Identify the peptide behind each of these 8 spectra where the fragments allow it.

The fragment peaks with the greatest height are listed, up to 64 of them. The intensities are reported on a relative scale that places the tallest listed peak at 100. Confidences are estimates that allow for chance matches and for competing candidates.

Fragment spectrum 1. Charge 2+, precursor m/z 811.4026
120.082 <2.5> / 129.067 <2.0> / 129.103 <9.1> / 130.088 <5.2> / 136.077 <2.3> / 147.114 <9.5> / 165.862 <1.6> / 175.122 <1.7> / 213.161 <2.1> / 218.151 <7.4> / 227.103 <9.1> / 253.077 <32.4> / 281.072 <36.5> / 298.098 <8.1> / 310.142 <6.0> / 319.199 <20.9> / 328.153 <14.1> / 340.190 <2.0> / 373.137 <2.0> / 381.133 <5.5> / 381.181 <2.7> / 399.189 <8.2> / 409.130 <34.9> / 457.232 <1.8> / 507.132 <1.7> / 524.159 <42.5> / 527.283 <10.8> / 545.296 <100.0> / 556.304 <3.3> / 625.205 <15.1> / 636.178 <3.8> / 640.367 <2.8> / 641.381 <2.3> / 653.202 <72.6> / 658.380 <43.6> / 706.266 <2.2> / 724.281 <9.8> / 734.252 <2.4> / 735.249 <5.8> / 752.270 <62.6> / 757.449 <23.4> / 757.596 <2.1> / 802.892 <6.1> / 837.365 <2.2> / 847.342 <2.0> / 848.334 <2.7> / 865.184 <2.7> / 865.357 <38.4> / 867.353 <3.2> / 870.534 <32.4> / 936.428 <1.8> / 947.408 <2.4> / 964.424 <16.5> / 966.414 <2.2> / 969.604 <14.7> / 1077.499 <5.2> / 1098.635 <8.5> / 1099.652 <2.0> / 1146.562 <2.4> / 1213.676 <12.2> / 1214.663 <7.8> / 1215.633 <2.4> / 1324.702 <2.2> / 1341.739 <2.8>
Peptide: C[+39.9949]HQDEVLVLPETAK [moderate, 75%]
Fragment ions: 129.10: y1-18 | 130.09: y1-17 | 147.11: y1 | 213.16: internal VL | 218.15: y2 | 227.10: internal PE | 253.08: a2 | 281.07: b2 | 310.14: internal PET-18 | 319.20: y3 | 328.15: internal PET | 340.19: internal LPE | 373.14: internal QDE | 381.13: a3 | 399.19: internal PETA | 409.13: b3 | 457.23: internal DEVL | 507.13: b4-17 | 524.16: b4 | 527.28: y5-18 | 545.30: y5 | 625.21: a5 | 636.18: b5-17 | 640.37: y6-18 | 653.20: b5 | 658.38: y6 | 735.25: b6-17 | 752.27: b6 | 757.45: y7 | 802.89: p-17^2+ | 837.37: a7 | 847.34: b7-18 | 848.33: b7-17 | 865.36: b7 | 870.53: y8 | 936.43: a8 | 964.42: b8 | 969.60: y9 | 1077.50: b9 | 1213.68: y11 | 1324.70: y12-17 | 1341.74: y12

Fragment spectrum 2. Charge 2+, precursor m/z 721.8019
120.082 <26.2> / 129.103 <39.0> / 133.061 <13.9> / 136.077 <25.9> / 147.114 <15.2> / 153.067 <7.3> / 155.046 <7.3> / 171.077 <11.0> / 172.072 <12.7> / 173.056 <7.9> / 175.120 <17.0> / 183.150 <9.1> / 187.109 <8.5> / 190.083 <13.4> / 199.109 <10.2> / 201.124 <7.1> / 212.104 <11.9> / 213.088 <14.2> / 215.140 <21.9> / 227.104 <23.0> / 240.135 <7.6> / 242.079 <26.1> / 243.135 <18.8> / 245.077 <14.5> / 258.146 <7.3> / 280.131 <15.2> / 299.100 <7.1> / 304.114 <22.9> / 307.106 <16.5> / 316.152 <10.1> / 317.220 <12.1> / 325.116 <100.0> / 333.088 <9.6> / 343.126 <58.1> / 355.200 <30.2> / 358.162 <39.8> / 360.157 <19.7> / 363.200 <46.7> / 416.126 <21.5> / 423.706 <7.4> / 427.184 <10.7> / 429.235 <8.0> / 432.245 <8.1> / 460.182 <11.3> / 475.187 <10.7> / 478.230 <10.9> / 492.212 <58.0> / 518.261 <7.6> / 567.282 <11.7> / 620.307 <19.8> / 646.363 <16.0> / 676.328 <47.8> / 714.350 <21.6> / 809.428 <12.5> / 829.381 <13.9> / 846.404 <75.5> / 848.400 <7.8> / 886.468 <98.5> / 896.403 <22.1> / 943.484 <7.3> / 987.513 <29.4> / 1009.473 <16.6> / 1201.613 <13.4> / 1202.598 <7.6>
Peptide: [+27.9949]-SGC[+57.0215]TYPEKPDFN [low, 55%] or S[+27.9949]GC[+57.0215]TYPEKPDFN [very low, 35%]
Positional isomers that this scan does not fully resolve.
Fragment ions for the leading candidate: 120.08: Imm-F | 133.06: y1 | 136.08: Imm-Y | 155.05: b2-18 | 173.06: b2 | 280.13: y2 | 333.09: b3 | 355.20: internal PEK | 360.16: internal PDF | 416.13: b4-18 | 423.71: y7^2+ | 475.19: y4-17 | 492.21: y4 | 518.26: internal YPEK | 567.28: internal PEKPD | 620.31: y5 | 714.35: internal PEKPDF | 829.38: y7-17 | 846.40: y7 | 1009.47: y8

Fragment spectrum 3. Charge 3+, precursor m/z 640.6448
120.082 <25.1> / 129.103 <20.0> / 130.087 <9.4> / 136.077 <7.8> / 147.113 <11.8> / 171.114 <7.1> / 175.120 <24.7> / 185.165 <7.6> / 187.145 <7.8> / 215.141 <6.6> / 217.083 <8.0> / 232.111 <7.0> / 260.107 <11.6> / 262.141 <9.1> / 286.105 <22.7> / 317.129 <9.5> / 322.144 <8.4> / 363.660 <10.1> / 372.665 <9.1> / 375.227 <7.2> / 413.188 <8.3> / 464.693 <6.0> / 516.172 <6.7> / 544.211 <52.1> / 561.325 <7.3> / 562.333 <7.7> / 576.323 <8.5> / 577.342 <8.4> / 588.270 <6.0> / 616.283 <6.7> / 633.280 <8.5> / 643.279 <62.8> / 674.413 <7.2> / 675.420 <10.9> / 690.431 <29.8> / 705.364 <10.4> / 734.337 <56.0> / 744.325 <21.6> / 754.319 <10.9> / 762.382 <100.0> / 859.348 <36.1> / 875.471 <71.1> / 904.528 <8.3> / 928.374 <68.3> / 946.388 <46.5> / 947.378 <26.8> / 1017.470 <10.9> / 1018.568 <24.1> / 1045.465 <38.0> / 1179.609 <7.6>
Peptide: M[+15.9949]LD[-18.0106]ADVTDSVIGEGC[+57.0215]VIK [low, 45%] or M[+15.9949]LDAD[-18.0106]VTDSVIGEGC[+57.0215]VIK [low, 45%]
Positional isomers that this scan does not fully resolve.
Fragment ions for the leading candidate: 129.10: y1-18 | 130.09: y1-17 | 147.11: y1 | 171.11: internal IG | 217.08: internal TD | 232.11: internal C[+57.0215]V-28 | 260.11: internal C[+57.0215]V | 317.13: internal GC[+57.0215]V | 544.21: b5 | 576.32: y5 | 643.28: b6 | 705.36: y6 | 744.33: b7 | 762.38: y7 | 859.35: b8 | 875.47: y8 | 928.37: b9-18 | 946.39: b9 | 1045.47: b10

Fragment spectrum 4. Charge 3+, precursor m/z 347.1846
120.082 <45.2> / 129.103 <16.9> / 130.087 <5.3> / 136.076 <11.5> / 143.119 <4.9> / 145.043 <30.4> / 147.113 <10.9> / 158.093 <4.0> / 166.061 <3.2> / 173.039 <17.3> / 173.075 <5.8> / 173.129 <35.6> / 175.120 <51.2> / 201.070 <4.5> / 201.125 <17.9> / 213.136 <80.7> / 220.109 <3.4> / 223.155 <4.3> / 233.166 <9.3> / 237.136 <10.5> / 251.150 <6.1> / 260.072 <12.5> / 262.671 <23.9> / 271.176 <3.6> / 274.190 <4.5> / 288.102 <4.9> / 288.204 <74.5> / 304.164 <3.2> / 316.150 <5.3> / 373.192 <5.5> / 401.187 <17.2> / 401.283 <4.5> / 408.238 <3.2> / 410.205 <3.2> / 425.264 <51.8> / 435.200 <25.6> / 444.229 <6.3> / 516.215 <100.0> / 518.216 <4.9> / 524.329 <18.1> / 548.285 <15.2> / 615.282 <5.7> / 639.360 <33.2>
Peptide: M[+15.9949]AS[-18.0106]IDVHLR [moderate, 70%]
Fragment ions: 158.09: y1-17 | 175.12: y1 | 201.07: b2-18 | 213.14: y3^2+ | 223.16: internal HL-28 | 237.14: internal VH | 251.15: internal HL | 262.67: y4^2+ | 271.18: y2-17 | 288.10: b3 | 288.20: y2 | 373.19: a4 | 401.19: b4 | 408.24: y3-17 | 425.26: y3 | 516.22: b5 | 524.33: y4 | 615.28: b6 | 639.36: y5

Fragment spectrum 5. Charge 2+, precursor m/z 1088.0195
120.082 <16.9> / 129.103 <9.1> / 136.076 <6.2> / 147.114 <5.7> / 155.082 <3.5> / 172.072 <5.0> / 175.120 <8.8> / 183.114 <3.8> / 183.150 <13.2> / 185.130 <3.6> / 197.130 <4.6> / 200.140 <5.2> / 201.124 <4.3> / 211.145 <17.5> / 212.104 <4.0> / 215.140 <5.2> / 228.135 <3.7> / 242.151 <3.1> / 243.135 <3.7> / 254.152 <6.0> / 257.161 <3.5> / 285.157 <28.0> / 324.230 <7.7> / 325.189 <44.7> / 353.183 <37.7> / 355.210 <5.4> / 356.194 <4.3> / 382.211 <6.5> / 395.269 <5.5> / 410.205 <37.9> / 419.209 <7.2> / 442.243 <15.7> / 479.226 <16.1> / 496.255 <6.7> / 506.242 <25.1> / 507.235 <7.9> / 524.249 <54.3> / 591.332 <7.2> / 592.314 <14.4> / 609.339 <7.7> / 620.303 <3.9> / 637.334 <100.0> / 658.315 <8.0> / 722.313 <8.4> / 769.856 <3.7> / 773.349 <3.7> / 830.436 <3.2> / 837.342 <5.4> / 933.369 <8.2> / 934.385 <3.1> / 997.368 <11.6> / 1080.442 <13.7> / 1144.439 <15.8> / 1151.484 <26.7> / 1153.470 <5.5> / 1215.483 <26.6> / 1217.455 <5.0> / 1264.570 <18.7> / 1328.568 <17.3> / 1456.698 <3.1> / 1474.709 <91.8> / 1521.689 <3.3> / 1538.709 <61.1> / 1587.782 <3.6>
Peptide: [-18.0106]-EGALGNIPIIAFC[+57.0215]DTDSPM[+15.9949]R [moderate, 75%]
Fragment ions: 120.08: Imm-F | 172.07: internal GN | 175.12: y1 | 183.15: internal IP-28 | 185.13: internal AL | 200.14: internal NI-28 | 211.15: internal IP | 212.10: a3 | 228.14: internal NI | 242.15: internal GAL | 285.16: internal LGN | 324.23: internal IPI | 325.19: a4 | 353.18: b4 | 355.21: y3-64 | 356.19: internal ALGN | 382.21: a5 | 395.27: internal PIIA | 410.21: b5 | 419.21: y3 | 442.24: y4-64 | 496.26: a6 | 506.24: y4 | 524.25: b6 | 609.34: a7 | 620.30: b7-17 | 637.33: b7 | 658.32: y6-64 | 722.31: y6 | 769.86: y13^2+ | 773.35: y7-64 | 837.34: y7 | 997.37: y8 | 1080.44: y9-64 | 1144.44: y9 | 1151.48: y10-64 | 1215.48: y10 | 1264.57: y11-64 | 1328.57: y11 | 1474.71: y13-64 | 1521.69: y13-17 | 1538.71: y13 | 1587.78: y14-64

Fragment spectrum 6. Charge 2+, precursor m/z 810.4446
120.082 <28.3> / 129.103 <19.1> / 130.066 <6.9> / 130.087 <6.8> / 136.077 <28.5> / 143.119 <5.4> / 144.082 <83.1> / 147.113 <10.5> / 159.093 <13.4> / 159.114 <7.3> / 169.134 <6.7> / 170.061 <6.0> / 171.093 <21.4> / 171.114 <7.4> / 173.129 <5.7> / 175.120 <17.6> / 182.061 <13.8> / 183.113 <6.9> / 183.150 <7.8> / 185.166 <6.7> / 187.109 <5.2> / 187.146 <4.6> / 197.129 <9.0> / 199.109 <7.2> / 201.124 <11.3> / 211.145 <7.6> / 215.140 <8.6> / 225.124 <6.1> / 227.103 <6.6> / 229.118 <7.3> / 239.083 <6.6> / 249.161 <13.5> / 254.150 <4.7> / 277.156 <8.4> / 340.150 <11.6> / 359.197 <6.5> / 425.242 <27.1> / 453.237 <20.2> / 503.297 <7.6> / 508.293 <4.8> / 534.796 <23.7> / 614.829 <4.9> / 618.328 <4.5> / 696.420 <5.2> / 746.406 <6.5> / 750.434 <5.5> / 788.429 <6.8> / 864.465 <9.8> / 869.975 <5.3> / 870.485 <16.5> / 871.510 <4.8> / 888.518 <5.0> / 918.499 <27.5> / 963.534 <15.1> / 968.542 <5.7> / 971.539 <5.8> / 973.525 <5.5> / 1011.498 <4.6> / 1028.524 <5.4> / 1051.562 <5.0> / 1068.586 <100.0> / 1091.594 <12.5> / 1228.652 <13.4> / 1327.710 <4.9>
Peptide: [-18.0106]-ELDLVPTSSHLSLAR [moderate, 70%]
Fragment ions: 175.12: y1 | 197.13: a2 | 225.12: b2 | 340.15: b3 | 425.24: a4 | 453.24: b4 | 534.80: y10^2+ | 696.42: y6 | 870.49: y8 | 971.54: y9 | 1051.56: y10-17 | 1068.59: y10

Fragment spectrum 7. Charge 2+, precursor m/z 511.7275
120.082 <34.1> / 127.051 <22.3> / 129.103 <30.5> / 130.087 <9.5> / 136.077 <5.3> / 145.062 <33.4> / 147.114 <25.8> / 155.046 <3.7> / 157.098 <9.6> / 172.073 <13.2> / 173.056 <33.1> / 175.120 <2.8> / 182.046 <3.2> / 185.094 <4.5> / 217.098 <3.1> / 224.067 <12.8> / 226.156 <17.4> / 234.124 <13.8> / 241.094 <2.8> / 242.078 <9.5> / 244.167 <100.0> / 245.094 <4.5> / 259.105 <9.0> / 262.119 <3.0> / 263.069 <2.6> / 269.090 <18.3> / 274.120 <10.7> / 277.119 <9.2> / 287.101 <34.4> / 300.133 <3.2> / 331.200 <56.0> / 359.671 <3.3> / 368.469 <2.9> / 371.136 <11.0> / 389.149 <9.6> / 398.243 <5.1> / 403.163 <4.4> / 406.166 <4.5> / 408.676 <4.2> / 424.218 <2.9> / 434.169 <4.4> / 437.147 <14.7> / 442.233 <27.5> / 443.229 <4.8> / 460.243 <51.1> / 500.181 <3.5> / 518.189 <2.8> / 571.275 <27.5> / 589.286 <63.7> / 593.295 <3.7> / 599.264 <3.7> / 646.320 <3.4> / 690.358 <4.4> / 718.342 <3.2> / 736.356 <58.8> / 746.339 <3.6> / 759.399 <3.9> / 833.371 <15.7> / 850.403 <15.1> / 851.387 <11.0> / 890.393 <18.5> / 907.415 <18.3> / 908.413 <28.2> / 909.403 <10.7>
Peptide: N[+0.9840]GNFEESPK [high, 90%] or NGN[+0.9840]FEESPK [very low, 10%]
Positional isomers that this scan does not fully resolve.
Error: +5.1 ppm; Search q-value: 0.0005; Species: Arabidopsis thaliana
Fragment ions for the leading candidate: 120.08: Imm-F | 129.10: y1-18 | 130.09: y1-17 | 145.06: a2 | 147.11: y1 | 155.05: b2-18 | 157.10: internal SP-28 | 172.07: internal GN | 173.06: b2 | 185.09: internal SP | 226.16: y2-18 | 234.12: internal NF-28 | 244.17: y2 | 259.11: a3 | 262.12: internal NF | 269.09: b3-18 | 277.12: internal FE | 287.10: b3 | 331.20: y3 | 406.17: internal FEE | 434.17: b4 | 442.23: y4-18 | 460.24: y4 | 571.28: y5-18 | 589.29: y5 | 718.34: y6-18 | 736.36: y6 | 833.37: y7-17 | 850.40: y7 | 890.39: y8-17 | 907.42: y8

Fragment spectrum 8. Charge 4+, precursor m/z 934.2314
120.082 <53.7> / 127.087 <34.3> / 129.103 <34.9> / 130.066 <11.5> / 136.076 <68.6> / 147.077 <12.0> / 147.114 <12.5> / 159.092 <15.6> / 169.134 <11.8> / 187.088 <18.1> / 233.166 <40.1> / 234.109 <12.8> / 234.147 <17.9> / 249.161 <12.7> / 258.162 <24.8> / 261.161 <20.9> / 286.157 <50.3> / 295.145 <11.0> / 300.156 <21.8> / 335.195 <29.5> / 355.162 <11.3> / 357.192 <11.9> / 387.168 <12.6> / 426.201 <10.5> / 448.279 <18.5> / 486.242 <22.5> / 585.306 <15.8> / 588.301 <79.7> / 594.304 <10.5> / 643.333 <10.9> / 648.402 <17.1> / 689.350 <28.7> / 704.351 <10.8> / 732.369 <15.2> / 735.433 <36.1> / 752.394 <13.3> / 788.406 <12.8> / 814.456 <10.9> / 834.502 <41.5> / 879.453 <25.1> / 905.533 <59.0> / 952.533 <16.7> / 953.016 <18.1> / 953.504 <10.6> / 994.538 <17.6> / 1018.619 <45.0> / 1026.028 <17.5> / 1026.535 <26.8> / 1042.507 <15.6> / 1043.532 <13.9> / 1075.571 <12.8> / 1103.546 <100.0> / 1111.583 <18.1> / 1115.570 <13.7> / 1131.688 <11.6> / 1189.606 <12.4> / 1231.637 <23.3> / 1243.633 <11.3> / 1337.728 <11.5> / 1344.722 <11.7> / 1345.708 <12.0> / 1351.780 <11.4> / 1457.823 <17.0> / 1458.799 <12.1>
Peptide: VWAEVFFYLAQNNVM[+15.9949]FEGILLKPSMVTPGAESK with an M+2 precursor [very high, 98%]
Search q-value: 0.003
Fragment ions: 120.08: Imm-F | 129.10: y1-18 | 136.08: Imm-Y | 147.11: y1 | 159.09: Imm-W | 234.15: y2 | 258.16: a2 | 286.16: b2 | 295.15: internal FF | 300.16: internal AEV | 355.16: internal PGAE | 357.19: b3 | 387.17: internal WAE | 486.24: b4 | 585.31: b5 | 588.30: y6 | 689.35: y7 | 732.37: b6 | 788.41: y8 | 814.46: y16^2+ | 879.45: b7 | 1026.03: y19^2+ | 1026.54: y19^2+ iso1 | 1042.51: b8 | 1075.57: y20^2+ | 1103.55: y11 | 1189.61: y22^2+ | 1231.64: y12 | 1344.72: y13 | 1345.71: y25^2+ | 1457.82: y14

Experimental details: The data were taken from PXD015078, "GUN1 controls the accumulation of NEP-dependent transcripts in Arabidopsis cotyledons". Sample origin: Arabidopsis thaliana. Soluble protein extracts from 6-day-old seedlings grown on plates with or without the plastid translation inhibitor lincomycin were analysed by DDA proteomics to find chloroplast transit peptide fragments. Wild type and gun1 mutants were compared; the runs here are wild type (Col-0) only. Protease used: trypsin. Note that the instrument was Q Exactive.